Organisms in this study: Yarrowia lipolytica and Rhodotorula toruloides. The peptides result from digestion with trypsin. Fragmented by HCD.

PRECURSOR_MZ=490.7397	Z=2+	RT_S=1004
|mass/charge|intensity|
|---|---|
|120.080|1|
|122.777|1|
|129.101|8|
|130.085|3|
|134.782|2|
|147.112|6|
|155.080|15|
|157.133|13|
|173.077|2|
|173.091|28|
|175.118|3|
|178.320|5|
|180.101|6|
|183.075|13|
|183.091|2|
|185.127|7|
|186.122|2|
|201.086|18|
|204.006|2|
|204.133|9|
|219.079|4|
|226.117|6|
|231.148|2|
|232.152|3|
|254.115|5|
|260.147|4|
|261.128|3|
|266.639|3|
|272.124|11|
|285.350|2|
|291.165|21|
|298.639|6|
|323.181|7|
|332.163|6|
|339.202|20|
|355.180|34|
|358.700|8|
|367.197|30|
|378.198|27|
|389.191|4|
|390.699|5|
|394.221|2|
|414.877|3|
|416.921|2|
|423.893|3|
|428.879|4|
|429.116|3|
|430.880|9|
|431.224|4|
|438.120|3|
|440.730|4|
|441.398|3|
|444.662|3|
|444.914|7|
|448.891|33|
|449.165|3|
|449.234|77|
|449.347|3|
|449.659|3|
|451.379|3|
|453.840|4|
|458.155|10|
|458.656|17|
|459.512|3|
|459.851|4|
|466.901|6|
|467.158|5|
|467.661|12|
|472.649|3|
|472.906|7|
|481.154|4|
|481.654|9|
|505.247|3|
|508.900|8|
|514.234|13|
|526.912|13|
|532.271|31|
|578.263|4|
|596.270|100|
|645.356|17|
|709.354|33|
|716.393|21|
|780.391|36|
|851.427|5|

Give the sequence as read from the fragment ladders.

The precursor at m/z 490.7397, charge 2+, has a neutral mass of 979.465 Da.

y ions in order from the C-terminus, measured from water plus a proton (19.018):
y1 147.112: +128.094 = K
y2 204.133: +57.021 = G
y3 291.165: +87.032 = S
y4 378.198: +87.033 = S
y5 449.234: +71.036 = A
y6 596.270: +147.036 = M(+15.99)
y7 709.354: +113.084 = L/I
y8 780.391: +71.037 = A
y9 851.427: +71.036 = A
Remaining mass between the last y ion and MH+: 129.05 = E

Reading from the N-terminal end, the b series starts at a proton (1.007):
b2 201.086: +200.079 = possibly A + E (order not shown)
b3 272.124: +71.038 = A

Matched peptide: EAALM[Oxidation]ASSGK. Calculated mass: 979.464 Da. The steps do not tell L from I, so the letters chosen there are not shown by the ladders.

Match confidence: high
Fragment matches:
y1-H2O 129.101
y1-NH3 130.085
y1 147.112
int(AL-CO) 157.133
a2 173.091
b2-H2O 183.075
int(AL) 185.127
y2-H2O 186.122
b2 201.086
y2 204.133
int(M[Oxidation]A) 219.079
b3-H2O 254.115
int(LM[Oxidation]) 261.128
y6-CH4SO(2+) 266.639
b3 272.124
y3 291.165
y6(2+) 298.639
y7-CH4SO(2+) 323.181
int(ALM[Oxidation]) 332.163
y7(2+) 355.180
y8-CH4SO(2+) 358.700
b4-H2O 367.197
y4 378.198
y8(2+) 390.699
y5-H2O 431.224
y5 449.234
b5-H2O 514.234
y6-CH4SO 532.271
y6-H2O 578.263
y6 596.270
y7-CH4SO 645.356
y7 709.354
y8-CH4SO 716.393
y8 780.391
y9 851.427